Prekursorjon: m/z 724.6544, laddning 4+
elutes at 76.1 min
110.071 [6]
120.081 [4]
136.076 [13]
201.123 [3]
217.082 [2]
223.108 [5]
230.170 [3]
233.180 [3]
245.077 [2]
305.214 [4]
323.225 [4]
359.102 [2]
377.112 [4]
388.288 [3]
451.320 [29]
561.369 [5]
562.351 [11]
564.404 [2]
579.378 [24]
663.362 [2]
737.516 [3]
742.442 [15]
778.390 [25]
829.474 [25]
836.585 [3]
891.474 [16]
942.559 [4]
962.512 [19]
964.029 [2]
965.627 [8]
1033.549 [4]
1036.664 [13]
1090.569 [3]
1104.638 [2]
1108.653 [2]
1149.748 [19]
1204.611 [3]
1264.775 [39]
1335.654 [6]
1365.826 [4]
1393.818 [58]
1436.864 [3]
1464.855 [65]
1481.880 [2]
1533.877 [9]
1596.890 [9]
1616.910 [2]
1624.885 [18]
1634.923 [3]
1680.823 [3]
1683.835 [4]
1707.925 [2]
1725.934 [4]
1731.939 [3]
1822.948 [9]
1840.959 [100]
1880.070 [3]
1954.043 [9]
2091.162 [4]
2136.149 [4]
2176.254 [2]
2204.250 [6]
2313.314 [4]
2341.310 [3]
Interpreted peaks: 451.320 = y1, 579.378 = y2, 742.442 = y3, 829.474 = y4, 942.559 = y5, 737.516 = b1, 836.585 = b2, 965.627 = b3, 1036.664 = b4, 1149.748 = b5, 1264.775 = b6, 1393.818 = b7, 1464.855 = b8, 1624.885 = b9, 1725.934 = b10, 1840.959 = b11, 1954.043 = b12, 561.369 = y2-H2O, 562.351 = y2-NH3, 1707.925 = b10-H2O, 1822.948 = b11-H2O, 2136.149 = b14-H2O, 1365.826 = a7, 1436.864 = a8, 1596.890 = a9, 201.123 = int LS, 217.082 = int TD, 245.077 = int DE, 359.102 = int C(+57.02)TD-H2O, 377.112 = int C(+57.02)TD, 136.076 = Imm-Y, 305.214 = tag ion
Best candidate: (+304.21)-K(+304.21)VEALDEAC(+57.02)TDLLSYQK(+304.21)
P(correct): 99%
Modified residues: a TMTpro tag on the N-terminus, a TMTpro tag on K1, carbamidomethylation on C9 and a TMTpro tag on K17
Elemental formula: C109[13C]21H214N24[15N]6O40S
Theoretical neutral mass: 2894.5881 Da
Bonds covered: 16 of 16
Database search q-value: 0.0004
Source protein: Phosphorylase b kinase regulatory subunit alpha, skeletal muscle isoform (Phka1, Q64649)
Taxon: Rattus norvegicus
Neutral mass: 2894.588 Da
Stretches of unproven order: none

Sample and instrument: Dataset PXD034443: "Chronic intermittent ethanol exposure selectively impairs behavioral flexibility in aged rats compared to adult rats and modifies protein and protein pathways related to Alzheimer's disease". Species sampled: Rattus norvegicus. Conditions of this sample: material: hippocampus; time: aged (70 weeks old at start); tmt mix: ethanol gavage and water gavage rats; fraction: 2. The protease used was trypsin. Data acquired on Q Exactive HF.